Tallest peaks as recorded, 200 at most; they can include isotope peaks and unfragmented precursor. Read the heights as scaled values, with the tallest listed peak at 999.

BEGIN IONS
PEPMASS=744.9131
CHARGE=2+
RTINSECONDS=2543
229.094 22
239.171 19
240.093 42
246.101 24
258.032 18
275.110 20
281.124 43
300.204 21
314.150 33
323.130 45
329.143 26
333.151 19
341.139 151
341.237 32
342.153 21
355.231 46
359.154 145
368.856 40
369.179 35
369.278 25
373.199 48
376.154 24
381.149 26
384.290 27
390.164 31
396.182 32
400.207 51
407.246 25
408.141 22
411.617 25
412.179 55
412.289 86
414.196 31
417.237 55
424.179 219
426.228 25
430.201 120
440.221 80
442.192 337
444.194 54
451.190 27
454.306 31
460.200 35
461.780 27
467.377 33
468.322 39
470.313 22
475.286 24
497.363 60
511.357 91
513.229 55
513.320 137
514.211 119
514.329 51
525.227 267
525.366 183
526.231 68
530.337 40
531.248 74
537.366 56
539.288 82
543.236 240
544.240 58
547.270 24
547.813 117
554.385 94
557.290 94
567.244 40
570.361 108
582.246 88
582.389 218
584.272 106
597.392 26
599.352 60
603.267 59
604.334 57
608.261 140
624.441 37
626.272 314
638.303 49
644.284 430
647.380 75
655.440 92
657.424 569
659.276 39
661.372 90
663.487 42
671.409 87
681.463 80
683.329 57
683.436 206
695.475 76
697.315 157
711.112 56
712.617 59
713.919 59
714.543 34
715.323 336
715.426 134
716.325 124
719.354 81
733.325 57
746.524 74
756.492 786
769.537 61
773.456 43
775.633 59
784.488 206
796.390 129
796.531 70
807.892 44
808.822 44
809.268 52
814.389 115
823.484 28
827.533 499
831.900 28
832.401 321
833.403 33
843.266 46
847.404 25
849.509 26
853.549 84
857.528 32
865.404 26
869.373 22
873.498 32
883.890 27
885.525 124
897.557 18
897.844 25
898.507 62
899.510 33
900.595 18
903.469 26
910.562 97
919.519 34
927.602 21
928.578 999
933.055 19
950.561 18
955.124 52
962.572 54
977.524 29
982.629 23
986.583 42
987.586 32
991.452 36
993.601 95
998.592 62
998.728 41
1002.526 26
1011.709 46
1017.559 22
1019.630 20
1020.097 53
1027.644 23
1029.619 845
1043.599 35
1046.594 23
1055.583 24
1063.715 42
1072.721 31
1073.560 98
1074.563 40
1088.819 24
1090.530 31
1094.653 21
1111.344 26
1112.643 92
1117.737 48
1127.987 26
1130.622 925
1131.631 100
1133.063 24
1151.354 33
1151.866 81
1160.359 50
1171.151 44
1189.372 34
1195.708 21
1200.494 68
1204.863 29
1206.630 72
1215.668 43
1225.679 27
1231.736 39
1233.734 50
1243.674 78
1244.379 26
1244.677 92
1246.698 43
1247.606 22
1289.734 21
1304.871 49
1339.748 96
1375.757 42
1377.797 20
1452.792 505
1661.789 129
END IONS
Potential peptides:
#1 [Acetyl]-ASGTTTTAVKIGIIGG (confidence 0.99)
Modifications: acetylation on the N-terminus
Elemental formula: C64H113N17O23
Monoisotopic mass: 1487.8195 Da
Precursor error: -5.3 ppm
Matched intensity: 40%
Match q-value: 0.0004
From protein: S-methyl-5'-thioadenosine phosphorylase (MTAP, Q13126)
Location: 2-17
Identified fragments:
y7: 657.424
y8: 756.492
y9: 827.533
y10: 928.578
y11: 1029.619
y13: 1231.736
y15: 1375.757
b4: 359.154
b5: 460.200
b8: 733.325
b9: 832.401
b11: 1073.560
b13: 1243.674
y10-H2O: 910.562
y12-H2O: 1112.643
b3-H2O: 240.093
b4-H2O: 341.139
b5-H2O: 442.192
b6-H2O: 543.236
b7-H2O: 644.284
b8-H2O: 715.323
b9-H2O: 814.389
b11-H2O: 1055.583
b12-NH3++: 557.290
b13-H2O: 1225.679
b14-NH3: 1339.748
internal TTAV: 373.199
internal AVKI: 412.289
b6-H2O 13C: 544.240
b8-H2O 13C: 716.325
b9 13C: 833.403
b11 13C: 1074.563
b13 13C: 1244.677

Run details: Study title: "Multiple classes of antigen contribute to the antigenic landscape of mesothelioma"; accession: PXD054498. The sample was taken from Homo sapiens. Experimental condition: material: pleural effusion cells; clinical group: epithelioid malignant pleural mesothelioma; extract: HLA class I peptides (W6/32 immunoprecipitation). Protease: none. Mass spectrometer used: Bruker Daltonics timsTOF series.